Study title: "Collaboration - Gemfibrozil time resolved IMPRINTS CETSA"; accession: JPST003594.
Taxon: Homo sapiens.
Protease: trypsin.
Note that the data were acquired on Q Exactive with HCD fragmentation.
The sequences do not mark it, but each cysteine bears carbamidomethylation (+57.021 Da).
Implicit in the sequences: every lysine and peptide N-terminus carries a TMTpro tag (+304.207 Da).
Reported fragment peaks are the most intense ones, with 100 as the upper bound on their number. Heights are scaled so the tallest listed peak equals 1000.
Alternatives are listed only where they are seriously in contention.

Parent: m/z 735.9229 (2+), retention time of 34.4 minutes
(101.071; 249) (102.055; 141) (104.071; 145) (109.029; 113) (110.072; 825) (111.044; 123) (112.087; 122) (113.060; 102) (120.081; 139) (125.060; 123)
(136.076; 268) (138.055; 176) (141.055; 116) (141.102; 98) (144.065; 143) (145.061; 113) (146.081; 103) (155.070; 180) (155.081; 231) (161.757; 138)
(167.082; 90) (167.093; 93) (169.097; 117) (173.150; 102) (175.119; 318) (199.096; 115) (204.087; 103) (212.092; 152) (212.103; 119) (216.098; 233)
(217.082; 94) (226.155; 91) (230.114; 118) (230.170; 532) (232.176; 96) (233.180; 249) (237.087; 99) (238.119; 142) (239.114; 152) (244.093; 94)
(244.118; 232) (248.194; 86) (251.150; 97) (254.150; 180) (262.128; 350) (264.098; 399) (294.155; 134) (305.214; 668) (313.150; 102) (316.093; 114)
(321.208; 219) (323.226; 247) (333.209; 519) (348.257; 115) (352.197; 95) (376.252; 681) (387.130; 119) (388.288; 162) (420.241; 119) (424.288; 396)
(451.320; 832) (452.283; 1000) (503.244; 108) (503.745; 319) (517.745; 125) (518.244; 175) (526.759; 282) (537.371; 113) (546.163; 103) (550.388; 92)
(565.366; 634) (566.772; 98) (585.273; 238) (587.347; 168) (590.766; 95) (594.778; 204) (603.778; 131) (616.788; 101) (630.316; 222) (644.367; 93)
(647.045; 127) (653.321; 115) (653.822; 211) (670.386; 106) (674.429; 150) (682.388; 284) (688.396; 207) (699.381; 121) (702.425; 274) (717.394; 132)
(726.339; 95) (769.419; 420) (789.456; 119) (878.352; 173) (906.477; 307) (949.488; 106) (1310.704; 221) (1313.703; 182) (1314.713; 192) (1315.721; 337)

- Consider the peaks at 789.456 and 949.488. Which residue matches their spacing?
  The gap equals 160.032 and corresponds to cysteine (C) with carbamidomethylation, which has a residue mass of 160.031.

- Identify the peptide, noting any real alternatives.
  FIHSCAK [99%]

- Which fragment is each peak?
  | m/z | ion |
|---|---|
| 452.283 | b1 |
| 451.320 | y1 |
| 110.072 | imm(H) |
| 305.214 | intact tag |
| 565.366 | b2 |
| 769.419 | y4 |
| 424.288 | a1 |
| 906.477 | y5 |
| 682.388 | y3 |
| 702.425 | b3 |
| 674.429 | a3 |
| 120.081 | imm(F) |
| 789.456 | b4 |
| 537.371 | a2 |
| 949.488 | b5 |

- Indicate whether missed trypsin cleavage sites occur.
  It has none.

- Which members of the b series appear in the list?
  b1, b2, b3, b4 and b5.

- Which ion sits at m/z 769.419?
  What appears at m/z 769.419 is y4, namely the last 4 residues (SCAK), charge 1+.